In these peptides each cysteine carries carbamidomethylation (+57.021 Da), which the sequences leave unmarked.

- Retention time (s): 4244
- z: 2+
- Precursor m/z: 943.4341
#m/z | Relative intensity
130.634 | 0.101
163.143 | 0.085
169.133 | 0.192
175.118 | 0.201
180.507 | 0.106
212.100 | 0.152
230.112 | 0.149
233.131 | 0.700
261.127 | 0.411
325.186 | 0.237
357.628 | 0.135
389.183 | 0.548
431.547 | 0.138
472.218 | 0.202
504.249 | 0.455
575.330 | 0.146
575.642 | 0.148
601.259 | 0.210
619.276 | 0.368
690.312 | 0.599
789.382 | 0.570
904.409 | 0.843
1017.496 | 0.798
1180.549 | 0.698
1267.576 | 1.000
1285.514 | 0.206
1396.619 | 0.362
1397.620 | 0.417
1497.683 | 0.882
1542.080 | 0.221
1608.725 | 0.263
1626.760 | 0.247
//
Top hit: M[Oxidation]IQTQ[Deamidated]SYLDVADNSGAR, probability 99%
Modifications: oxidation on M1 and deamidation on Q5; Mass error: +0.7 ppm; Cleavages seen: 12 of 16; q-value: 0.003; Precursor neutral mass: 1884.854 Da
Identified fragments:
* 175.118 = y1+
* 504.249 = y5+
* 690.312 = y7+
* 789.382 = y8+
* 904.409 = y9+
* 1017.496 = y10+
* 1180.549 = y11+
* 1396.619 = y13+
* 1497.683 = y14+
* 261.127 = b2+
* 389.183 = b3+
* 619.276 = b5+
* 1267.576 = b11+
* 1608.725 = y15-NH3+
* 325.186 = b3-CH4SO+
* 472.218 = b4-H2O+
* 601.259 = b5-H2O+
* 233.131 = a2+
* 212.100 = int(QT-H2O)
* 230.112 = int(QT)
* 1397.620 = y13+ M+1

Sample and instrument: Conditions of this sample: organism: bacterioplankton community (unclassified bacteria); material: seawater, 0.2-3 µm filter fraction (free-living bacteria); setting: coastal North Sea, 1 m depth, spring phytoplankton bloom; time: sampling day 7; time of day: 9 pm (late); fraction: gel slice 19. Digested with trypsin. The mass spectrometer used was Q Exactive, with HCD as the fragmentation method.